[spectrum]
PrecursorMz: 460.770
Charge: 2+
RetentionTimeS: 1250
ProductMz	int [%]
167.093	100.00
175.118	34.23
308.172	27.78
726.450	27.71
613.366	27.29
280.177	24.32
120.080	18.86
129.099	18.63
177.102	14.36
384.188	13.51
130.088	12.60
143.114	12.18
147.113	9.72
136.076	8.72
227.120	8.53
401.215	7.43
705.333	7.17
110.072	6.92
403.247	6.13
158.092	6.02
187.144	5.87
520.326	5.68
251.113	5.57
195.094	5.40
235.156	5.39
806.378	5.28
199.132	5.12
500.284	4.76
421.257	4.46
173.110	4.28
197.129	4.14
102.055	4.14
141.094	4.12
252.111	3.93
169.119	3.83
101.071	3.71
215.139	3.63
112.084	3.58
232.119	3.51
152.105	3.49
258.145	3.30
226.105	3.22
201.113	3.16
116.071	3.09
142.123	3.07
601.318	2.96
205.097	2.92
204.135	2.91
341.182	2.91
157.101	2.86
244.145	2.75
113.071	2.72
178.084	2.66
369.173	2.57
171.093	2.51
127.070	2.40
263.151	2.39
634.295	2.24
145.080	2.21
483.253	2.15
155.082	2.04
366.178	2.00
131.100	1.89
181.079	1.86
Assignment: H(+57.02)LLVPER
Estimated confidence: 55%
Close rivals: (+57.02)-HLLVPER, probability 35%
Localization is not certain.
Protein's organism: Homo sapiens
Assignments under the best match: E immonium (102.055); H immonium (110.072); y1-NH3+ (158.092); a1+ (167.093); y1+ (175.118); internal-VP (197.129); a2+ (280.177); b2+ (308.172); y3-NH3+ (384.188); y3+ (401.215); b3-H2O+ (403.247); b3+ (421.257); y4-NH3+ (483.253); y4+ (500.284); b4+ (520.326); y5+ (613.366); y6+ (726.450)

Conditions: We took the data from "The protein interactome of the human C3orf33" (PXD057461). Sample: Homo sapiens. Sample conditions: strain: U2OS; material: cells; genotype: stable expression of 3xFlag-tagged C3orf33; treatment: anti-Flag affinity purification; medium: DMEM high glucose with 10% FBS; extract: anti-Flag bead eluate (3xFlag peptide competition). Protein digestion was performed with trypsin. Recorded on Q Exactive.